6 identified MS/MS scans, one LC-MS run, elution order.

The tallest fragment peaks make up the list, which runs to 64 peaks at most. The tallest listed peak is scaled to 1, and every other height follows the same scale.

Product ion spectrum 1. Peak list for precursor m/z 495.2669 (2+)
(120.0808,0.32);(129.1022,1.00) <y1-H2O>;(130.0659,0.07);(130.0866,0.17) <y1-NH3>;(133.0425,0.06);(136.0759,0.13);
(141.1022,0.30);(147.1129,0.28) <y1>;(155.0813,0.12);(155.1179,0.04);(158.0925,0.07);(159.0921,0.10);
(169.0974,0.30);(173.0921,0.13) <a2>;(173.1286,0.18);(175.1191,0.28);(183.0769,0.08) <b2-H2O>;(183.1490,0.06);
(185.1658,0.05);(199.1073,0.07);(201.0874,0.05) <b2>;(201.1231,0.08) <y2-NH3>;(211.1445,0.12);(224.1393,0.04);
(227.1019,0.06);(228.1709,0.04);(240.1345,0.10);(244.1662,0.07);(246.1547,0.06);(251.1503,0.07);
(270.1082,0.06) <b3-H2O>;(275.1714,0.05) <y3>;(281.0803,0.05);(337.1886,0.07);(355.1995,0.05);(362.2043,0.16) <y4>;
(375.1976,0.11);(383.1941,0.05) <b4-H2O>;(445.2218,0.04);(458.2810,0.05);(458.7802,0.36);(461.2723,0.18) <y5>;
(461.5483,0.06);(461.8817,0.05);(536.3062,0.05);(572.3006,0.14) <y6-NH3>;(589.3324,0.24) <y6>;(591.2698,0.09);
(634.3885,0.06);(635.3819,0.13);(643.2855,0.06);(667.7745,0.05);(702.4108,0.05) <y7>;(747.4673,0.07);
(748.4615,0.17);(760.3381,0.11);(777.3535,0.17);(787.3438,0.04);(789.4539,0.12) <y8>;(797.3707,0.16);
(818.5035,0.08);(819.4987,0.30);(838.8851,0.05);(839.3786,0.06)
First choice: EASIQVSGAK
Match confidence: secure
Molecular formula: C41H72N12O16
Monoisotopic mass: 988.5189 Da
Backbone bonds with an ion: 7 of 9
Protein match: Si:ch1073-126c3.2 (si:ch1073-126c3.2, A0A8P4G905)
Taxon: Dicentrarchus labrax

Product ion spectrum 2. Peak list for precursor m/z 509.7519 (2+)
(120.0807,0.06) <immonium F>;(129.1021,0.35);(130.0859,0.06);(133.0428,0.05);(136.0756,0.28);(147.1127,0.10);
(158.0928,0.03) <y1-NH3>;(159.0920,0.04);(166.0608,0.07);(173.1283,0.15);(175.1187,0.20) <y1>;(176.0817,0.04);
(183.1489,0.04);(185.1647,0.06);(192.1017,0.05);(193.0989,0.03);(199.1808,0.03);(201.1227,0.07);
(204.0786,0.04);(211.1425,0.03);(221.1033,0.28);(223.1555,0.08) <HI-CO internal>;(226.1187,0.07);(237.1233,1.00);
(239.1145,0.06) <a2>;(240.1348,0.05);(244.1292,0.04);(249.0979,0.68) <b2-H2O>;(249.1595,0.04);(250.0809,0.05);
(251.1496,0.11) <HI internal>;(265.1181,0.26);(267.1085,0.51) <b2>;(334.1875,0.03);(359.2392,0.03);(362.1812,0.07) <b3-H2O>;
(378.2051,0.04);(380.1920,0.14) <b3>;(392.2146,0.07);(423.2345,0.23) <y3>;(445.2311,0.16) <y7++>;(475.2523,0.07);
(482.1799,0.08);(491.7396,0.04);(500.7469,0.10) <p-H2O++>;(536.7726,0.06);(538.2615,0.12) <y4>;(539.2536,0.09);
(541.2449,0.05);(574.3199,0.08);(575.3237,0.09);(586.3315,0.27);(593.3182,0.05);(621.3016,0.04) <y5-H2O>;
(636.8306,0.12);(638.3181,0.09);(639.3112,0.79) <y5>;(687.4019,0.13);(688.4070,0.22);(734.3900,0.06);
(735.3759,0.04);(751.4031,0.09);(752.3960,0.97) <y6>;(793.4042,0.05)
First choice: EHITDTFR
Match confidence: secure
Molecular formula: C44H67N13O15
Monoisotopic mass: 1017.4880 Da
Backbone bonds with an ion: 6 of 7
Protein match: Complement C3 (LOC127354389, A0A8C4HN87)
Taxon: Dicentrarchus labrax
Further peaks fit a co-eluting peptide: TYLVM[Oxidation]GTSK (2+), giving y1 147.1127, b2 265.1181, b3 378.2051, y4 392.2146, y6 638.3181, y7 751.4031

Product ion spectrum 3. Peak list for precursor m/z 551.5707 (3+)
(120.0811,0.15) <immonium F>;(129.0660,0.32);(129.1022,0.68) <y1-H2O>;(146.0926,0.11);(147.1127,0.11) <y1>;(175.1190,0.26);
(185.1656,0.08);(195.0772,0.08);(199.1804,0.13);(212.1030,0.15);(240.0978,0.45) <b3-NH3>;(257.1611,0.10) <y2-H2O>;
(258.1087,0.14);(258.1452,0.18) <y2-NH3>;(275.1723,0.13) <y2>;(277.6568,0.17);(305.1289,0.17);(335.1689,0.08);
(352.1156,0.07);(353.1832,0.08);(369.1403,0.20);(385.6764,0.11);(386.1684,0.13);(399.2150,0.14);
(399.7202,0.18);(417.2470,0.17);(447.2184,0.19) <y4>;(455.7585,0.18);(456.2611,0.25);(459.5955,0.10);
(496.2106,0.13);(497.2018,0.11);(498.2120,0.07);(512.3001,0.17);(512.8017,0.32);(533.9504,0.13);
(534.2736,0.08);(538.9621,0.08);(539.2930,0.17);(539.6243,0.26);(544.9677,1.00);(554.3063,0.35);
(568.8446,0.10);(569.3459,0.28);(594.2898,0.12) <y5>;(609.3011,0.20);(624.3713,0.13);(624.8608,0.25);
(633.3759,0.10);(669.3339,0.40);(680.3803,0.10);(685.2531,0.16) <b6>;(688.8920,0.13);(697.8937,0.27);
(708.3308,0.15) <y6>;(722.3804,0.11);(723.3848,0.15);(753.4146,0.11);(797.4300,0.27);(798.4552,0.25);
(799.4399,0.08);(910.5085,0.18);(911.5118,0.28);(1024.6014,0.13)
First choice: ANAHC[Carbamidomethyl]MLM[Oxidation]NFGDQK
Match confidence: probable
Molecular formula: C67H105N21O22S3
Monoisotopic mass: 1651.6905 Da
Backbone bonds with an ion: 6 of 13
Further peaks fit a co-eluting peptide: QQEQLLLKDHLER (3+), giving y1 175.1190, b3 386.1684, y3 417.2470, y4 554.3063, y5 669.3339, y6 797.4300, y7 910.5085

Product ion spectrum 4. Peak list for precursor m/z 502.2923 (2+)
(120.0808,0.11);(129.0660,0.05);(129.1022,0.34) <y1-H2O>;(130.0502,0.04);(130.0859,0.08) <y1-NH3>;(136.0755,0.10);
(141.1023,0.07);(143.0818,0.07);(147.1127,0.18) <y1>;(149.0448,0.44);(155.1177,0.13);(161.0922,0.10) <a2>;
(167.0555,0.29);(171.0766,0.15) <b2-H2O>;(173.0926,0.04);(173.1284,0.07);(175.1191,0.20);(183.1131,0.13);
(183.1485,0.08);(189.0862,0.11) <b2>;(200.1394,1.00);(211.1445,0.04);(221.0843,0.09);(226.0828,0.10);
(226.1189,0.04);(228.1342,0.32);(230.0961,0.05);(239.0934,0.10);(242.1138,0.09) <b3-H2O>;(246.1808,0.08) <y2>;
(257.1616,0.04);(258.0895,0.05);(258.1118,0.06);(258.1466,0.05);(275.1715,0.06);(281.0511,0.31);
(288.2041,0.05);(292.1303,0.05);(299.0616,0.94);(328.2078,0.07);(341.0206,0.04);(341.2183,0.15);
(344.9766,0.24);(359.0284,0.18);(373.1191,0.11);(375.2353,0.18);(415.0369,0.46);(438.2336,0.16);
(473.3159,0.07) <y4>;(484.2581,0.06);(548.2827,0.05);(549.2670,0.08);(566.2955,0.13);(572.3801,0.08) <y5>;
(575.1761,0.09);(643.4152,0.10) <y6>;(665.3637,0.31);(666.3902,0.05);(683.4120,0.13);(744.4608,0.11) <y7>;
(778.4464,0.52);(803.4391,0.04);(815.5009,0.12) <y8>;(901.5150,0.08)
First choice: STATAVLNVK
Match confidence: probable
Molecular formula: C43H78N12O15
Monoisotopic mass: 1002.5710 Da
Backbone bonds with an ion: 7 of 9
Protein match: Ig-like domain-containing protein (LOC127354607, A0A8C4IK33)
Taxon: Dicentrarchus labrax

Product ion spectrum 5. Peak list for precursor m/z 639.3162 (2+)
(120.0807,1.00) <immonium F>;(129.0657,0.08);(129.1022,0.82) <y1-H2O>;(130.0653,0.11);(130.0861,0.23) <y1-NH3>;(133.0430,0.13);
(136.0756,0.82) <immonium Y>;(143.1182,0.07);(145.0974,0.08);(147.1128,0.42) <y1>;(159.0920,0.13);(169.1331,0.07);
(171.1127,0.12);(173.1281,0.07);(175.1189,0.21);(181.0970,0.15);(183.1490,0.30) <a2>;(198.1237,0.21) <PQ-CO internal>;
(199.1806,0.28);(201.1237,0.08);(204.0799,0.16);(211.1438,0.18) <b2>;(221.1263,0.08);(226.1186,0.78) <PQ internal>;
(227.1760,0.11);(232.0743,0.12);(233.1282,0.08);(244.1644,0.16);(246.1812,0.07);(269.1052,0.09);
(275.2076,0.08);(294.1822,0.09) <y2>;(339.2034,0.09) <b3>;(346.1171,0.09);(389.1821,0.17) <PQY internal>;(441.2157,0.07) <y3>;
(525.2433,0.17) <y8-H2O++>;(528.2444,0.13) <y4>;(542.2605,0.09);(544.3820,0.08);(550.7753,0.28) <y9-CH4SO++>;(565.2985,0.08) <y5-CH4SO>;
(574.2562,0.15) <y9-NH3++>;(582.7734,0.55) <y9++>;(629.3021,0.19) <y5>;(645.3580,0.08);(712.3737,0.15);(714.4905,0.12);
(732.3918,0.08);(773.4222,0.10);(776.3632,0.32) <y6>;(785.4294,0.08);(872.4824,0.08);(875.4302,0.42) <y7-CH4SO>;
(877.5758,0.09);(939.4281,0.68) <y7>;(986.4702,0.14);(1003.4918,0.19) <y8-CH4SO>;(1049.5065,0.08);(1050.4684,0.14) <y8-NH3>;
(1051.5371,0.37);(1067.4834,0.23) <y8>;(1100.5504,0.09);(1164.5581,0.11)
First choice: IPQYFTSM[Oxidation]FK
Match confidence: secure
Molecular formula: C61H88N12O16S
Monoisotopic mass: 1276.6162 Da
Backbone bonds with an ion: 9 of 9
Protein match: Vitellogenin domain-containing protein (pum2, A0A8C4GTF6)
Taxon: Dicentrarchus labrax

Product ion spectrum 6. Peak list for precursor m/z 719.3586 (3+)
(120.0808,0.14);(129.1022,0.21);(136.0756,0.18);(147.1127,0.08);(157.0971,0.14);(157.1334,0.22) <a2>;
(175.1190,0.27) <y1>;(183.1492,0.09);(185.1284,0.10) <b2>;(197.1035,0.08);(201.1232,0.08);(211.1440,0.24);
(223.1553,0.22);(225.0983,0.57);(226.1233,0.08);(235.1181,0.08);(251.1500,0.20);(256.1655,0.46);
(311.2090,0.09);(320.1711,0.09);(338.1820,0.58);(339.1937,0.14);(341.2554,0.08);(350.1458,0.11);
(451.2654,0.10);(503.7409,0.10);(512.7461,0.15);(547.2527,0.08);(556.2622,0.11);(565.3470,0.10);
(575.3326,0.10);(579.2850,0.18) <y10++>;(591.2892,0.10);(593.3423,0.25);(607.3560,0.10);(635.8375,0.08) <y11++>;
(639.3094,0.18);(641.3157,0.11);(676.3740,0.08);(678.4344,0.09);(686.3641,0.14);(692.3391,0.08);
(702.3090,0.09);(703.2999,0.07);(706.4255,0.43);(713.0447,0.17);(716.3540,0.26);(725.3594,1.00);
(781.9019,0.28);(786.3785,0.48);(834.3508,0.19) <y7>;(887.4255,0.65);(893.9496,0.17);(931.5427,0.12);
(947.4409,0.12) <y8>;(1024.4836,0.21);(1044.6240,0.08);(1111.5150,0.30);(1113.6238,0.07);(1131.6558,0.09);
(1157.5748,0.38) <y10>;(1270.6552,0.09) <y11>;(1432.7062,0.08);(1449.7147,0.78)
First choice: ALGGQDC[Carbamidomethyl]AILPLISSSHTC[Carbamidomethyl]R
Match confidence: probable
Molecular formula: C89H150N28O30S2
Monoisotopic mass: 2155.0514 Da
Backbone bonds with an ion: 6 of 19
Protein match: Fibulin-1 (LOC127358618, A0A8P4GHR4)
Taxon: Dicentrarchus labrax
Further peaks fit a co-eluting peptide: VGVISHIPAGISHTFSFTER (3+), giving b2 157.0971, b3 256.1655, b6 593.3423, y5 639.3094, b7 706.4255, y6 786.3785, y7 887.4255, y8 1024.4836, b11 1044.6240, y9 1111.5150, b12 1131.6558, y13 1449.7147

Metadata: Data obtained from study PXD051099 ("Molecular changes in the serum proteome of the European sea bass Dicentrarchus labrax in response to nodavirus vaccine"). The biological material was derived from Dicentrarchus labrax. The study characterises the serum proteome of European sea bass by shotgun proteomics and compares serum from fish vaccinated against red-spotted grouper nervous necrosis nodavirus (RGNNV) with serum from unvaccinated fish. Conditions of this sample: material: blood serum. The enzyme used for digestion was trypsin. Measured on Orbitrap Exploris 480.